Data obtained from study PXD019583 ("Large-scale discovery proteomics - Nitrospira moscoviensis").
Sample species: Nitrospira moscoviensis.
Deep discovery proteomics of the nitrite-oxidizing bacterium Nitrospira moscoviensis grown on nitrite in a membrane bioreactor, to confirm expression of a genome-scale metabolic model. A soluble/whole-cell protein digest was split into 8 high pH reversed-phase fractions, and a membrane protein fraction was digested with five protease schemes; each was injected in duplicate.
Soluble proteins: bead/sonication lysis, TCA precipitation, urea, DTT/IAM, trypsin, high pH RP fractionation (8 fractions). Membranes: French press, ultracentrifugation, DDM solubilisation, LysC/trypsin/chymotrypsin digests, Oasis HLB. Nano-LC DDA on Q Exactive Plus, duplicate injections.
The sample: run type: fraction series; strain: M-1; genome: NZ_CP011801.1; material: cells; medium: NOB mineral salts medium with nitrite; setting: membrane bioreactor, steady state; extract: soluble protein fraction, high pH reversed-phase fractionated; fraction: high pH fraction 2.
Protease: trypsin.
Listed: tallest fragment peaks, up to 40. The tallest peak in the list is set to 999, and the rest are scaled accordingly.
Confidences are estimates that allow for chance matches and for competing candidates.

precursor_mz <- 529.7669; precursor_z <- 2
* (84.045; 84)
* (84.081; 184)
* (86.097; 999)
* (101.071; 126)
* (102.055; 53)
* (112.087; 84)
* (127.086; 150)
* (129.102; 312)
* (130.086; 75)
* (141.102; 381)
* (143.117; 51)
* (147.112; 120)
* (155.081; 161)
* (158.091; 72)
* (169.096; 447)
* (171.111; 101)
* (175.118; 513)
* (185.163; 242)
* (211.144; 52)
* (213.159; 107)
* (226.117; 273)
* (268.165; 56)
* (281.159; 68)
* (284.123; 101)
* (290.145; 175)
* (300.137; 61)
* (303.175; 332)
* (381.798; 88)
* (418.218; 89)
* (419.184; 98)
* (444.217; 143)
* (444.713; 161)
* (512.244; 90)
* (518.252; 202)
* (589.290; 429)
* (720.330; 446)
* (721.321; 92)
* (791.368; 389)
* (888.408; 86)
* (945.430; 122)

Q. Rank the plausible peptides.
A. IGPAMAVEDR
Probability: 99%

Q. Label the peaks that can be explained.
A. 84.045 -> imm E-H2O, 86.097 -> imm L/I, 102.055 -> imm E, 112.087 -> imm R-NH3, 127.086 -> int. GP-CO, 141.102 -> int. PA-CO, 143.117 -> a(2)+, 155.081 -> int. GP, 158.091 -> y(1)-NH3+, 169.096 -> int. PA, 171.111 -> b(2)+, 175.118 -> y(1)+, 226.117 -> int. GPA, 268.165 -> b(3)+, 290.145 -> y(2)+, 300.137 -> int. PAM, 419.184 -> y(3)+, 444.713 -> y(8)++, 518.252 -> y(4)+, 589.290 -> y(5)+, 720.330 -> y(6)+, 791.368 -> y(7)+, 888.408 -> y(8)+, 945.430 -> y(9)+

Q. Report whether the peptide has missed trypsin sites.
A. No missed cleavages.

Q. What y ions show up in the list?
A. y1, y2, y3, y4, y5, y6, y7, y8 and y9.

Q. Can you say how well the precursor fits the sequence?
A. We calculate m/z 529.7686, so the error is -3.2 ppm.

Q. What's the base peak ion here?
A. m/z 86.097, ion imm L/I, the immonium ion of leucine or isoleucine.